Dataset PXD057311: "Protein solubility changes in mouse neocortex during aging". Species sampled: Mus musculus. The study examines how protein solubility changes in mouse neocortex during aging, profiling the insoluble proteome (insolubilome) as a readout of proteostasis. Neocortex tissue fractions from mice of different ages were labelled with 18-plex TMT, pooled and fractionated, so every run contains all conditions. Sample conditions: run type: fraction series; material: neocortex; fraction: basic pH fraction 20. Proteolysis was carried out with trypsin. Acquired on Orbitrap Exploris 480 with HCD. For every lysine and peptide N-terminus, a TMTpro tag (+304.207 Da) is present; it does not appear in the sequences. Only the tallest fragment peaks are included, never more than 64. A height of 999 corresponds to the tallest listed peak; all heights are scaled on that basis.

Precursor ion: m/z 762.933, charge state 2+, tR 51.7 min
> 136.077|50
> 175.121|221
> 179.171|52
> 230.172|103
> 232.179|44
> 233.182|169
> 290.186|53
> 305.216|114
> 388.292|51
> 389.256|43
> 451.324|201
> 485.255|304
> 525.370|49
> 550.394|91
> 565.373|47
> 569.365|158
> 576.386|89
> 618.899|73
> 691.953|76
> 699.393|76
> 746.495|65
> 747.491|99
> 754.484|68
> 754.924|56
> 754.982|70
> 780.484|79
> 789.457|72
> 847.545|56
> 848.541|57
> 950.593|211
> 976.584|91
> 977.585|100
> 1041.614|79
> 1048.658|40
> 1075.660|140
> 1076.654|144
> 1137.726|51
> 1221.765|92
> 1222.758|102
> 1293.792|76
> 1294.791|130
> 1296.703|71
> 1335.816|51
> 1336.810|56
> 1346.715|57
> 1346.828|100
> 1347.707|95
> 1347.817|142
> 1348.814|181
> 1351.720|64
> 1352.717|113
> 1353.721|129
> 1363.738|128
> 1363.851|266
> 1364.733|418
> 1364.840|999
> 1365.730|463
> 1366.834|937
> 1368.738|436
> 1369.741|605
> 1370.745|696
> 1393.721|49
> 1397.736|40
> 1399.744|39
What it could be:
#1 MKGDYFR, likely, 80%
#2 something else, unlikely, 20%
Measured neutral mass: 1523.851 Da
Peaks accounted for: {"136.08": "Y immonium", "175.12": "y1+", "305.22": "tag ion", "485.26": "y3+"}